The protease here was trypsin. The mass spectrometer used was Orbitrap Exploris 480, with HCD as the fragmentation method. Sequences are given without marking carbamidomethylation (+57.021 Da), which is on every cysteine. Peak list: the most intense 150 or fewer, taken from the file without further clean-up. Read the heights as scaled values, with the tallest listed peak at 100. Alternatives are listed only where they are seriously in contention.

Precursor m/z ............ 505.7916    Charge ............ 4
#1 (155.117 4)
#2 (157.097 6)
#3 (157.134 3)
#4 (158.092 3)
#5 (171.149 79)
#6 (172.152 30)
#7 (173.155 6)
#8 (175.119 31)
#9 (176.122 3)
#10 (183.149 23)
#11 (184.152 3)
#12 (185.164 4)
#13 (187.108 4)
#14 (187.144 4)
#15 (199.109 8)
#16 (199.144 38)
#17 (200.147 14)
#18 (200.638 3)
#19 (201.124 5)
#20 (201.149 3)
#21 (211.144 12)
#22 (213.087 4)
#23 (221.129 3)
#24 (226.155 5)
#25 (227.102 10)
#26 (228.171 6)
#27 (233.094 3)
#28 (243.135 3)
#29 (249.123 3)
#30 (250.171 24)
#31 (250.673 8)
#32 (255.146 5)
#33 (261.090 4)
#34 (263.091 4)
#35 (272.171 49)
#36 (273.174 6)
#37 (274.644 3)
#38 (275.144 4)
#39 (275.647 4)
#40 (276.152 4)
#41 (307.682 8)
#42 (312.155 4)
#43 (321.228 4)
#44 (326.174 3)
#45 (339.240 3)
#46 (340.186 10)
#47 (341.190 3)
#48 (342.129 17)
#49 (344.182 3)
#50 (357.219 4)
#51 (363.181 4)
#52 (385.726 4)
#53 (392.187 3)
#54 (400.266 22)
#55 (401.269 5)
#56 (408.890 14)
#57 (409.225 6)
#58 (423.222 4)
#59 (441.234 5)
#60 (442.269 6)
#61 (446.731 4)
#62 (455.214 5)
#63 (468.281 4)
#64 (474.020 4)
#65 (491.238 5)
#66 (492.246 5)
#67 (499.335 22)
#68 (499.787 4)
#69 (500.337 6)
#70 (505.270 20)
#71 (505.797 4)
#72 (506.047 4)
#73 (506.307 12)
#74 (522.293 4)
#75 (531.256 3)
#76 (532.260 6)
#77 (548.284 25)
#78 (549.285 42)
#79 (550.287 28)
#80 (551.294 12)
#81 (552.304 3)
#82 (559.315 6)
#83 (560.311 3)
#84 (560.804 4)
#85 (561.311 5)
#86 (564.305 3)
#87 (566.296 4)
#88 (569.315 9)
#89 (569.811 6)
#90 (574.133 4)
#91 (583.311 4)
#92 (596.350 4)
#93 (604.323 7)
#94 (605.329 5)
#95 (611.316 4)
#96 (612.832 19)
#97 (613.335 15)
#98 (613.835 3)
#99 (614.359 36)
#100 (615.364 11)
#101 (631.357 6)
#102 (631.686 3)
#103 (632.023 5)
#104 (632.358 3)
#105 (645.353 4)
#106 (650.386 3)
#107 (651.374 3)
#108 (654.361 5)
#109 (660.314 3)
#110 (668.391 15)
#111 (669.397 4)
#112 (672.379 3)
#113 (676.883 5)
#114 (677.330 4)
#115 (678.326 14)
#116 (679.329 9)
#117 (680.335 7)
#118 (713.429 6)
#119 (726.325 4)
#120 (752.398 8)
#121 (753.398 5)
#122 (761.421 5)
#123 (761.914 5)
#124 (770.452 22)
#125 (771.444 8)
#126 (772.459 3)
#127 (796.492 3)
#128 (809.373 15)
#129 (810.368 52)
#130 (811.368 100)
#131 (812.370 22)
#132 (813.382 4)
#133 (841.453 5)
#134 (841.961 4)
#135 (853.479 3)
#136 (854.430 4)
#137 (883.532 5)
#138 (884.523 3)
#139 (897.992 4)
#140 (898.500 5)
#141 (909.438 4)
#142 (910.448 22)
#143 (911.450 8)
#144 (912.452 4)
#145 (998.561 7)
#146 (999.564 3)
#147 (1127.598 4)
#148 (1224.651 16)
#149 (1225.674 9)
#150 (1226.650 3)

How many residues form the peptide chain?
18 residues in total.

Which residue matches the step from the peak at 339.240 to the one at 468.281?
The match is glutamate (E): gap 129.041, residue mass 129.043.

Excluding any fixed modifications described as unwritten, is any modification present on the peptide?
Negative.

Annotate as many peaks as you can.
- y2, 272.17
- y5, 614.36
- y1, 175.12
- y4(2+), 250.17
- y3, 400.27
- y7, 770.45
- y4, 499.34
- y11(2+), 612.83
- PED internal, 342.13
- y11, 1224.65
- y11(2+)+i, 613.34
- b6, 668.39
- y11(3+), 408.89
- y5+i, 615.36
- PLE internal, 340.19
- b10(2+), 569.32
- b14-18(2+), 752.40
- y5(2+), 307.68
- y4(2+)+i, 250.67
- y11-17(2+), 604.32
- y9, 998.56
- y2+i, 273.17
- b10(2+)+i, 569.81
- y11(3+)+i, 409.23
- y6, 713.43
- y8(2+), 442.27
- y17(3+), 631.36
- y4+i, 500.34
- b12(2+), 654.36
- b14(2+), 761.42
- y17(3+)+2i, 632.02
- y12(2+), 676.88
- b2, 226.16
- y8, 883.53
- y2-17, 255.15
- y16(2+)+i, 898.50
- PLET internal, 441.23
- y15(2+), 841.45
- PEDL internal, 455.21
- y15(3+), 561.31
- y3+i, 401.27
- y7(2+), 385.73
- y10, 1127.60
- b4, 468.28
- y15(2+)+i, 841.96
- y5-18, 596.35
- b6+i, 669.40
- b3-18, 321.23
- b10-17(2+), 560.80
- y16(2+), 897.99
- b12-18(2+), 645.35
- y9(2+), 499.79
- y6(2+), 357.22
- y1-17, 158.09
- y17(3+)+i, 631.69
- b6-17, 651.37
- y17(3+)+3i, 632.36
- y9+i, 999.56
- LET internal, 344.18
- b10-18(2+), 560.31
- y3(2+), 200.64
- b6-18, 650.39
- b3, 339.24
- y11(2+)+2i, 613.84
- y10(2+), 564.31
- b7, 796.49
- y1+i, 176.12
- PLE internal+i, 341.19

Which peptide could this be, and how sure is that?
* KPLETVKPEDLGVDVKPR (99%)

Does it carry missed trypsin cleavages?
Zero missed sites.

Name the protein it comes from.
Electron transfer flavoprotein subunit beta (etfB, Q1LQF3), residues 215 to 232.

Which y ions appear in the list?
y1, y2, y3, y4, y5, y6, y7, y8, y9, y10, y11, y12, y15, y16 and y17.